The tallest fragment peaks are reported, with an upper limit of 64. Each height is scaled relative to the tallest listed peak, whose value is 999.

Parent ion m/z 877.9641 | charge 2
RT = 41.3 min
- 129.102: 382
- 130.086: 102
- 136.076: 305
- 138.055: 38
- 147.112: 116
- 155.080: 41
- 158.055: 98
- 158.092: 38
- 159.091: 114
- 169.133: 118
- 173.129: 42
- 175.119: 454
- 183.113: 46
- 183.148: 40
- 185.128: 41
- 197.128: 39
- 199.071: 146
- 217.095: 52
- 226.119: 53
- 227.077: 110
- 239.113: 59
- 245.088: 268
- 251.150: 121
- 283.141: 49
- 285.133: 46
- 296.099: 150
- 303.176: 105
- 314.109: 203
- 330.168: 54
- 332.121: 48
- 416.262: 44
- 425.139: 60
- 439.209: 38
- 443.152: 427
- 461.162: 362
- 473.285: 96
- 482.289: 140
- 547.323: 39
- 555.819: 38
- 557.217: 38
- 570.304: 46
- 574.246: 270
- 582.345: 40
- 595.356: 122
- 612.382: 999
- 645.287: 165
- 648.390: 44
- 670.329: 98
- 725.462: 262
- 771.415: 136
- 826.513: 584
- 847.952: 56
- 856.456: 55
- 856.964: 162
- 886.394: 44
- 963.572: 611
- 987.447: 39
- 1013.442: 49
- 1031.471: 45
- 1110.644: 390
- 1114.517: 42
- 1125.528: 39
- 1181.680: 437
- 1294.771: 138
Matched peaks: 175.119 y1 +R, 303.176 y2 +Q, 416.262 y3 +I, 612.382 y5 +PV, 725.462 y6 +I, 826.513 y7 +T, 963.572 y8 +H, 482.289 y8^2, 1110.644 y9 +F, 555.819 y9^2, 1181.680 y10 +A, 1294.771 y11 +I, 158.055 b2 +[Carbamyl]-GG, 245.088 b3 +S, 332.121 b4 +S, 461.162 b5 +E, 574.246 b6 +I, 645.287 b7 +A, 670.329 b13^2, 158.092 y1-NH3, 595.356 y5-NH3, 473.285 y8-H2O^2, 582.345 y10-H2O^2, 227.077 b3-H2O, 314.109 b4-H2O, 443.152 b5-H2O, 1125.528 b11-H2O, 217.095 a3, 169.133 int(PV-CO), 185.128 int(IA), 197.128 int(PV), 239.113 int(HT), 285.133 int(FH), 330.168 int(SEI)
Ranked matches:
* [Carbamyl]-GGSSEIAFHTIPVIQR | 99%
Modified residues: carbamylation on the N-terminus; Precursor error: +1.4 ppm; Share of listed intensity explained: 73%; Bond coverage: 13 of 15; Taxon: Homo sapiens; Measured neutral mass: 1753.914 Da

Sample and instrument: Species: Homo sapiens. Conditions of this sample: material: lung tissue; clinical group: lung squamous cell carcinoma tumor; method: label-free LC-MS/MS, Q Exactive, basic reversed-phase fractionation; fraction: bRPLC fraction 02. Proteins were subjected to digestion with trypsin. For these spectra the fragmentation method was HCD.